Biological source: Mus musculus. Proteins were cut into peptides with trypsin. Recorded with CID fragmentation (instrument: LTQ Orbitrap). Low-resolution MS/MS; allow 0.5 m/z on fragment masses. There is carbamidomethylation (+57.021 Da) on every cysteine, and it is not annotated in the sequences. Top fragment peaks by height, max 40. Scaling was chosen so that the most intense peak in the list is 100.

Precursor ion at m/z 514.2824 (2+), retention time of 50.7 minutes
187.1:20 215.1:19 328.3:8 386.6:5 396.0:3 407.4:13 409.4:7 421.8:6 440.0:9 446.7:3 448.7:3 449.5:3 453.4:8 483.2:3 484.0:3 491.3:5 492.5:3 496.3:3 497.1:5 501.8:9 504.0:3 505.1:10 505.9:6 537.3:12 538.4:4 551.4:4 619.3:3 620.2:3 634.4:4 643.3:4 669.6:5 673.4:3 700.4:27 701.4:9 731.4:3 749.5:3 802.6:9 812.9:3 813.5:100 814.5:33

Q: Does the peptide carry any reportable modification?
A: No, there is none to report.

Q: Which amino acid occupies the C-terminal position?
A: It is arginine (R).

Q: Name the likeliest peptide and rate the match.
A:
* TILYQFSR | 99%

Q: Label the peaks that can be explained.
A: 813.5 y6; 814.5 y6 isotope; 700.4 y5; 187.1 a2; 215.1 b2; 407.4 y6++; 537.3 y4; 701.4 y5 isotope; 328.3 b3; 409.4 y3; 491.3 b4; 538.4 y4 isotope; 619.3 b5; 749.5 b6-NH3

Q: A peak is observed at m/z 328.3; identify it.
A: The peak at m/z 328.3 is assigned to b3, which represents the first 3 residues (TIL), charge 1+.

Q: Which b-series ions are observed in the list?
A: b2, b3, b4 and b5.

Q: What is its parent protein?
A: WD repeat and FYVE domain-containing protein 3 (Wdfy3, Q6VNB8), residues 2098 to 2105.

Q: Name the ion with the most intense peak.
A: The peak at m/z 813.5 is assigned to y6, which represents the last 6 residues (LYQFSR), charge 1+.